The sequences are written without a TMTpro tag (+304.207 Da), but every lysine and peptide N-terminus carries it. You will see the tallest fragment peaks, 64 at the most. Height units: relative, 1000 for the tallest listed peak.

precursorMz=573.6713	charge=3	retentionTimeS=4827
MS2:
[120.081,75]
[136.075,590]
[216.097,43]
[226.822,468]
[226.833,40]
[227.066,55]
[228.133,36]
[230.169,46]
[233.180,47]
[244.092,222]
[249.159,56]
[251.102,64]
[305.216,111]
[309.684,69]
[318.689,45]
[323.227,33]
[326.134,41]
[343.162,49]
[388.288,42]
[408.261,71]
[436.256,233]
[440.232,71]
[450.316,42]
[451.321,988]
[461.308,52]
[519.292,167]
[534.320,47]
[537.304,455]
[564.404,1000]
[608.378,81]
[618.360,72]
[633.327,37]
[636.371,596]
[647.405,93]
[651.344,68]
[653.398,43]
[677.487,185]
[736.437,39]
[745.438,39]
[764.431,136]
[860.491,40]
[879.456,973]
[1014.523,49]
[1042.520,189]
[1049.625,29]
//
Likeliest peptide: MTVQDYLLK, secure
Mods: only the fixed ones
Share of listed intensity explained: 79%
Bonds covered: 8 of 8
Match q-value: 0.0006
Measured neutral mass: 1717.992 Da
Residues the ladder does not order: none
Explained peaks: 564.404 y2, 451.321 y1, 879.456 b5, 636.371 b3, 136.075 immonium Y, 537.304 b2, 436.256 b1, 244.092 QD internal, 1042.520 b6, 677.487 y3, 519.292 b2-H2O, 764.431 b4, 305.216 intact tag, 608.378 a3, 618.360 b3-H2O, 408.261 a1, 343.162 VQD internal, 1014.523 a6, 216.097 QD-CO internal, 736.437 a4, 228.133 VQ internal

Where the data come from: The digestion used trypsin. Acquisition instrument: Orbitrap Fusion Lumos.